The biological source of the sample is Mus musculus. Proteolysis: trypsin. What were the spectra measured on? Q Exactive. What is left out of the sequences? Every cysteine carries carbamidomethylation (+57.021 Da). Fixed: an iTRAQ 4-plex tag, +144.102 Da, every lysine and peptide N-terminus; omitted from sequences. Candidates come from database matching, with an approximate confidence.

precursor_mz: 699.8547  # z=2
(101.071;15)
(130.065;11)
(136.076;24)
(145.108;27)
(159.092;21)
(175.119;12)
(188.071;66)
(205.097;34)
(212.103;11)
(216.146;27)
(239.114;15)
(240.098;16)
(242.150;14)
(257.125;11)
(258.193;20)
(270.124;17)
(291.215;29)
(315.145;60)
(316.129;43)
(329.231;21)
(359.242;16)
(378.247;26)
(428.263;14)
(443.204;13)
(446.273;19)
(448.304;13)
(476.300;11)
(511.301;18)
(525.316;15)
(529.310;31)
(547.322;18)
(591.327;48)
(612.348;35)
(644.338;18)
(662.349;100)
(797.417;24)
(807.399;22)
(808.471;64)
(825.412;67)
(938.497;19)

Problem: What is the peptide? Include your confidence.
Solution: LTSTN[Deamidated]YIQQW (secure, 99%)

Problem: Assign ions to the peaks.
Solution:
y1 +W 205.10
b1 +L 258.19
b2 +T 359.24
b3 +S 446.27
b4 +T 547.32
b5 +N[Deamidated] 662.35
b6 +Y 825.41
b7 +I 938.50
y2-H2O 315.15
y2-NH3 316.13
y3-H2O 443.20
b3-H2O 428.26
b4-H2O 529.31
b5-H2O 644.34
b6-H2O 807.40
a6 797.42
internal IQ 242.15
internal QQ 257.13
immonium Q 101.07
immonium Y 136.08
immonium W 159.09
whole tag 145.11

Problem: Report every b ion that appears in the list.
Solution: b1, b2, b3, b4, b5, b6 and b7.

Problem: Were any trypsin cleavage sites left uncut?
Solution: No missed cleavages.